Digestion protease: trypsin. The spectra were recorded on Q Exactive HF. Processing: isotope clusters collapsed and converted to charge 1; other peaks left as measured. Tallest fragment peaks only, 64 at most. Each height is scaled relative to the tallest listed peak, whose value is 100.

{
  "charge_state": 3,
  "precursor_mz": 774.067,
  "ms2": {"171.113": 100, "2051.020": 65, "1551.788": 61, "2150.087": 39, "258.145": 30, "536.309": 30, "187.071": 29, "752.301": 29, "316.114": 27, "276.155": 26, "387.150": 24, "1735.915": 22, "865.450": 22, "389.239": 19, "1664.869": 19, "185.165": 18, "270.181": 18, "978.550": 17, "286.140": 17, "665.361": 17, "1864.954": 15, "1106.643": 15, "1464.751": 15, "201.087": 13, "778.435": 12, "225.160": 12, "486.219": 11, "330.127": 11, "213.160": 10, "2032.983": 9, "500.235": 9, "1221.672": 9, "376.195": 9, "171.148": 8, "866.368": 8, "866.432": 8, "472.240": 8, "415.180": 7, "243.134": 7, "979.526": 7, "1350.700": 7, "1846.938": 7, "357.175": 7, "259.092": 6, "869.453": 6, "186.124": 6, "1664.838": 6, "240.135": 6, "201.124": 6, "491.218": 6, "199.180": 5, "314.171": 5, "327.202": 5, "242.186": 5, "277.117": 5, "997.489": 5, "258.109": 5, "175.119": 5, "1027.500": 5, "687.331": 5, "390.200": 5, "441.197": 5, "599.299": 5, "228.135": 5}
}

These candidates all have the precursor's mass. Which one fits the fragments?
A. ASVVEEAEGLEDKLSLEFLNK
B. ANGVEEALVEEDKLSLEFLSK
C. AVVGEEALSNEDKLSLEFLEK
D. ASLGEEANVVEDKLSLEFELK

C: AVVGEEALSNEDKLSLEFLEK. Totals of matched b and y ions: 1 for A, 0 for B, 17 for C and 9 for D.

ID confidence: very high
Marked peaks: {"y2": 276.16, "y3": 389.24, "y4": 536.31, "y6": 778.44, "y8": 978.55, "y9": 1106.64, "y10": 1221.67, "y12": 1464.75, "y13": 1551.79, "y14": 1664.87, "y15": 1735.92, "y16": 1864.95, "y18": 2051.02, "y19": 2150.09, "b2": 171.11, "b3": 270.18, "b4": 327.20, "y2-H2O": 258.15, "y16-H2O": 1846.94, "a3": 242.19, "internal GE": 187.07, "internal EA": 201.09, "internal LS": 201.12, "internal LE": 243.13, "internal EE": 259.09, "internal EF": 277.12, "internal VGE": 286.14, "internal EAL": 314.17, "internal GEE": 316.11, "internal EEA": 330.13, "internal GEEA": 387.15, "internal LEF": 390.20, "internal VGEE": 415.18}